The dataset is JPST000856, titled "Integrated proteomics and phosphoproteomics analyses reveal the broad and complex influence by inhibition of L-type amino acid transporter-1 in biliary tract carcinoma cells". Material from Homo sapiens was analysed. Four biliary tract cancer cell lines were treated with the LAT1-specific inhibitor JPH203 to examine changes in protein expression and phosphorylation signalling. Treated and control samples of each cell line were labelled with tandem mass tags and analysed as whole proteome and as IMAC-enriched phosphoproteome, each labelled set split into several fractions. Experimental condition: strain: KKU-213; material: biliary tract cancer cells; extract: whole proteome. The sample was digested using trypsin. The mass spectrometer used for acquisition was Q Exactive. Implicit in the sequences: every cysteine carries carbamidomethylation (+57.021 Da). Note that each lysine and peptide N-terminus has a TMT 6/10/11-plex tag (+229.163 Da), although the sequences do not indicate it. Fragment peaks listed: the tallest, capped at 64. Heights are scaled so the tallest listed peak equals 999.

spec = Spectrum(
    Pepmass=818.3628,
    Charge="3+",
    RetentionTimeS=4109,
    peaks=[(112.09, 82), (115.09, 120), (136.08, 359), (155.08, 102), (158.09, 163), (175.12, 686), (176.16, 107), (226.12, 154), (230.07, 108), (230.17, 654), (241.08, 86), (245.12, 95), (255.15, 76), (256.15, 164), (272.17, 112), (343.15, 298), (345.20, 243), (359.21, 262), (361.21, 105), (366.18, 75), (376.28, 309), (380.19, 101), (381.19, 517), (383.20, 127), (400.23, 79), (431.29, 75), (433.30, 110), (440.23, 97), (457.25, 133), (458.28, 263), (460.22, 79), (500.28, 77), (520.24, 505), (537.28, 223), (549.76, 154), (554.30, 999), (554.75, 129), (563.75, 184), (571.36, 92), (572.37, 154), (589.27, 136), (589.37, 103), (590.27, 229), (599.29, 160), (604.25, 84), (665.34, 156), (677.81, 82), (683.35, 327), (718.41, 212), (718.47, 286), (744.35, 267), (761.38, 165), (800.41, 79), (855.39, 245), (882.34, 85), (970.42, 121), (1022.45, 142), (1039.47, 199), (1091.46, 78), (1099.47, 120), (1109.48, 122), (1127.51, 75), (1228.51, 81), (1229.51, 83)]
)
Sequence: MREDYDSVEQ[+0.9840]DGDEPGPQR (prob. 95%)
PTMs: deamidation on Q10
Chemical formula: C97[13C]4H154N27[15N]O41S
Theoretical neutral mass: 2452.0652 Da
Explained intensity: 63%
Cleavages seen: 13 of 18
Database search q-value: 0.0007
Protein match: RNA-binding protein 8A (RBM8A, Q9Y5S9)
Species: Homo sapiens
Observed mass: 2452.067 Da
Peak labels: imm. R-17 112.09, imm. Y 136.08, internal PG 155.08, y1-17 158.09, y1 175.12, internal PQ 226.12, intact tag 230.17, b1 361.21, internal PGPQ 380.19, b4(2+) 381.19, y3-17 383.20, y3 400.23, y4-17 440.23, y4 457.25, b2-17 500.28, b6(2+) 520.24, y5-17 537.28, y5 554.30, b7-18(2+) 554.75, b7(2+) 563.75, y6-18 665.34, b9(2+) 677.81, y6 683.35, b4-17 744.35, b4 761.38, y8 855.39, y9 970.42, b6-17 1022.45, b6 1039.47, y10 1099.47, b7-17 1109.48, y11 1228.51, y11 isotope 1229.51